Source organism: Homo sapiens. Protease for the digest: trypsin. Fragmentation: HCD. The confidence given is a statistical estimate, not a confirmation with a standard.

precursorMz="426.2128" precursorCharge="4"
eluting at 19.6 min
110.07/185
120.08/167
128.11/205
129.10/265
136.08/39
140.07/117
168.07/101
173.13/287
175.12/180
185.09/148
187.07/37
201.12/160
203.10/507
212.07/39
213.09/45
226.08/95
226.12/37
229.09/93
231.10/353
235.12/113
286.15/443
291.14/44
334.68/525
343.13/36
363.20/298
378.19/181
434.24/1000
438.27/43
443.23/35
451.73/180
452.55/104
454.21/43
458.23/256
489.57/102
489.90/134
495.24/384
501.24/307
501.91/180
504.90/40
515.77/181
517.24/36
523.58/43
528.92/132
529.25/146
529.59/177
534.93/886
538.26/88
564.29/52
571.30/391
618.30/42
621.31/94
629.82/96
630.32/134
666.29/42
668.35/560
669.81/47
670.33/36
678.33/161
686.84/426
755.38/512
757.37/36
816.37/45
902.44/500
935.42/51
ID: VTENNNKFSPHASTR [99%]
Modified residues: none
Chemical formula: C71H112N24O25
Share of listed intensity explained: 76%
Bond coverage: 12 of 14
Source protein: F-box only protein 5 (FBXO5, Q9UKT4)
Position in protein: 302-316
Protein's organism: Homo sapiens
Observed mass: 1700.822 Da
Peak assignments: 175.12: y1, 363.20: y3, 434.24: y4, 571.30: y5, 286.15: y5++, 668.35: y6, 334.68: y6++, 755.38: y7, 378.19: y7++, 902.44: y8, 451.73: y8++, 515.77: y9++, 629.82: y11++, 686.84: y12++, 458.23: y12+++, 501.24: y13+++, 534.93: y14+++, 201.12: b2, 564.29: y10-NH3++, 621.31: y11-NH3++, 678.33: y12-NH3++, 173.13: a2, 185.09: internal-SP, 203.10: internal-TE-CO, 213.09: internal-TE-H2O, 229.09: internal-NN, 231.10: internal-TE, 235.12: internal-PH, 343.13: internal-NNN, 110.07: immonium H, 120.08: immonium F, 630.32: y11++ isotope